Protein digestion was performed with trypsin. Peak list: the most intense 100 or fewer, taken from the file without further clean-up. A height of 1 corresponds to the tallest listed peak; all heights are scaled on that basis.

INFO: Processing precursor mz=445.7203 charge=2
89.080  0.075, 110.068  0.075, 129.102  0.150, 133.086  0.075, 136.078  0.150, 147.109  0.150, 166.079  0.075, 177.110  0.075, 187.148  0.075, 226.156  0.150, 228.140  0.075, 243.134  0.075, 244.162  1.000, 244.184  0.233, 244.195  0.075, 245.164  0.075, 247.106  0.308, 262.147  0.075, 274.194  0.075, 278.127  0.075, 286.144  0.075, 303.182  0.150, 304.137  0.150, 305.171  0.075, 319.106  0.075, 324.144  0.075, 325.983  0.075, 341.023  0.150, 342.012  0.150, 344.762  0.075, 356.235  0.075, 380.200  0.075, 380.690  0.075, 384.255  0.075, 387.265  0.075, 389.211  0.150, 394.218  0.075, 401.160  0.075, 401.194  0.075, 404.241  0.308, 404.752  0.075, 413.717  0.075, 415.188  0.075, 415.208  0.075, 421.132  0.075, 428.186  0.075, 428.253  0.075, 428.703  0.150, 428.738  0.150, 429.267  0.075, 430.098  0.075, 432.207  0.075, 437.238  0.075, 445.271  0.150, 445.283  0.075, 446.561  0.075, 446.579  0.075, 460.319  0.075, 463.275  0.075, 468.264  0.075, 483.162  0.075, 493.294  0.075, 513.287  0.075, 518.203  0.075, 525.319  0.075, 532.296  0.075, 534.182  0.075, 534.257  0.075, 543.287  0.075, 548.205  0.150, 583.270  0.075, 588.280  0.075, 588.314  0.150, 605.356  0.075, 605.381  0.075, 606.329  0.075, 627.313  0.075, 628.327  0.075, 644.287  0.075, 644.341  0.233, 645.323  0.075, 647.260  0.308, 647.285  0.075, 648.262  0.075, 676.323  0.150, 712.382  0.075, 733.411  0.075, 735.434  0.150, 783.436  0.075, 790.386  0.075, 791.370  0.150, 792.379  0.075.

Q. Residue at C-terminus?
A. Lysine (K)

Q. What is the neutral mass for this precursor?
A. The neutral mass is 889.426 Da, from (m/z − 1.00728) × 2.

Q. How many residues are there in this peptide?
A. A total of 8 residues.

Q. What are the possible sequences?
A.
1. VM[Oxidation]GLDDPK (very strong, 99%)

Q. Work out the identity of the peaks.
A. y2 at 244.162; b2 at 247.106; b6 at 647.260; y6 at 644.341; y1-H2O at 129.102; y1 at 147.109; y2-H2O at 226.156; b3 at 304.137; y7 at 791.370; y2 iso1 at 245.164; internal-GLDD at 401.160; p-CH4SO++ at 413.717; b6-CH4SO at 583.270; y6-NH3 at 627.313; b6 iso1 at 648.262; y7 iso1 at 792.379

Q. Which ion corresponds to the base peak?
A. m/z 244.162 = y2; the last 2 residues (PK), charge 1+.

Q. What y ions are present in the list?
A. y1, y2, y6 and y7.